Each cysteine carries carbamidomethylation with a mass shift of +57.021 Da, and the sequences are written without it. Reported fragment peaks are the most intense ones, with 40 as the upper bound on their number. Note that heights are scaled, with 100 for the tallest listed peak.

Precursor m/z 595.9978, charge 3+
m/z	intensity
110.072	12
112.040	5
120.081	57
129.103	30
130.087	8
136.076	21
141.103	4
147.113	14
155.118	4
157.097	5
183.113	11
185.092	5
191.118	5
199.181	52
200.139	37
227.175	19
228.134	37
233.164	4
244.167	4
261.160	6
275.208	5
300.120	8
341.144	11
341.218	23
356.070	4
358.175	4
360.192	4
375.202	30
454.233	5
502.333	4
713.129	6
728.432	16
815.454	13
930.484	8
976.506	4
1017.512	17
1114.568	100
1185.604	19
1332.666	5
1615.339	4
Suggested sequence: ILNLFAPSDSPENIKK (prob. 0.99)
Mods: none
Chemical formula: C81H132N20O25
Monoisotopic mass: 1784.9672 Da
Precursor mass error: +2.4 ppm
Share of listed intensity explained: 85%
Bond coverage: 12 of 15
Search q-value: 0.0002
Source protein: Uncharacterized protein (TPE_0441, S5ZK42)
Residues: 12-27
Residues whose order the peaks leave open: P11-E12, N13-I14
Annotated peaks:
120.081: F immonium
129.103: y1-H2O
130.087: y1-NH3
147.113: y1
157.097: internal PS-CO
185.092: internal PS
199.181: a2
200.139: internal LN-CO
227.175: b2
228.134: internal LN
233.164: internal LF-CO
261.160: internal LF
275.208: y2
300.120: internal PSD
341.144: internal PEN
341.218: b3
375.202: internal NLF
502.333: y4
728.432: y6
815.454: y7
930.484: y8
1017.512: y9
1114.568: y10
1185.604: y11
1332.666: y12

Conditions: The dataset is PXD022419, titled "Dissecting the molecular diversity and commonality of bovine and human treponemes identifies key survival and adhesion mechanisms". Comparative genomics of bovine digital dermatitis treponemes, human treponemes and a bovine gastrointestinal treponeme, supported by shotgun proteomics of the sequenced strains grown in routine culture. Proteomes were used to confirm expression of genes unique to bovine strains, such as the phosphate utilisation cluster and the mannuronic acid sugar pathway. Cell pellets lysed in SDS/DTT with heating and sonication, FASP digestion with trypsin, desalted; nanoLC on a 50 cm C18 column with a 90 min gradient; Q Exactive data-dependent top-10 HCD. Experimental condition: organism: Treponema pedis; material: cell pellet. For digestion, trypsin was used. Instrument = Q Exactive.